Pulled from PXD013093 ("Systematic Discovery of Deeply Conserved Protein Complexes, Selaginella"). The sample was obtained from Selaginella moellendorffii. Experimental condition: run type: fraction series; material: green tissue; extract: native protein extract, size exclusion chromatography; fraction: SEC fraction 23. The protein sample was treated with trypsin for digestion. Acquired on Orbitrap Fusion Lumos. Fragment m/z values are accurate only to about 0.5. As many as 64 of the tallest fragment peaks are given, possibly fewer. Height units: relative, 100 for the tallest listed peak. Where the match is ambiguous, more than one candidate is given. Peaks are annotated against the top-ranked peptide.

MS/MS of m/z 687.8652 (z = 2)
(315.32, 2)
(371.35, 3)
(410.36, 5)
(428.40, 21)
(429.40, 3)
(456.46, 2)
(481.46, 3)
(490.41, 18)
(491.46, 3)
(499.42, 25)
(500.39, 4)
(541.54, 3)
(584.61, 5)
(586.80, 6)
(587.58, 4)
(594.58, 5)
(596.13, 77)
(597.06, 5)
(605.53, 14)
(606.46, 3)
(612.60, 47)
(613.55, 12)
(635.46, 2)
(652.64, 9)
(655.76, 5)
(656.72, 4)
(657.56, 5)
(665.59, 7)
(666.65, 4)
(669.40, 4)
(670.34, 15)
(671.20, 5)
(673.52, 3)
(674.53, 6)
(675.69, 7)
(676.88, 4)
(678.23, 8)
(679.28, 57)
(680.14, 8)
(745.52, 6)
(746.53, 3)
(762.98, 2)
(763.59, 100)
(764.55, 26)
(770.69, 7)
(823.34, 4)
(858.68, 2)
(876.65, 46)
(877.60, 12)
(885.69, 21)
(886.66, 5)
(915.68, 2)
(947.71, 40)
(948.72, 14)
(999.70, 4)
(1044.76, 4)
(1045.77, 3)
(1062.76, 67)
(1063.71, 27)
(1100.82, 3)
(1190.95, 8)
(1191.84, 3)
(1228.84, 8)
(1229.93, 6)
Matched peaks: {"y4": 490.41, "y5 +D": 605.53, "y7 +AS": 763.59, "y8 +I": 876.65, "y9 +A": 947.71, "y10 +D": 1062.76, "y11 +K": 1190.95, "y11 2+": 596.13, "y12 2+ +L": 652.64, "b4": 428.40, "b5 +A": 499.42, "b6 +I": 612.60, "b8 +AS": 770.69, "b9 +D": 885.69, "b10 +N": 999.70, "b11 +T": 1100.82, "b12 +Q": 1228.84, "y6-H2O": 674.53, "y7-H2O": 745.52, "y8-H2O": 858.68, "y10-H2O": 1044.76, "b4-H2O": 410.36, "b5-H2O": 481.46, "b6-H2O": 594.58, "b7-H2O": 665.59, "a6": 584.61, "parent-H2O 2+": 679.28, "b4 13C": 429.40, "y4 13C": 491.46, "b5 13C": 500.39, "y5 13C": 606.46, "b6 13C": 613.55, "y7 13C": 764.55, "y8 13C": 877.60, "b9 13C": 886.66, "y9 13C": 948.72, "y10 13C": 1063.71, "y11 13C": 1191.84, "b12 13C": 1229.93}
Putative peptide: ALKDAIASDNTQK (0.99)
Formula: C57H99N17O22; Monoisotopic mass: 1373.7151 Da; Matched intensity: 86%; Bond coverage: 11 of 12; Precursor neutral mass: 1373.716 Da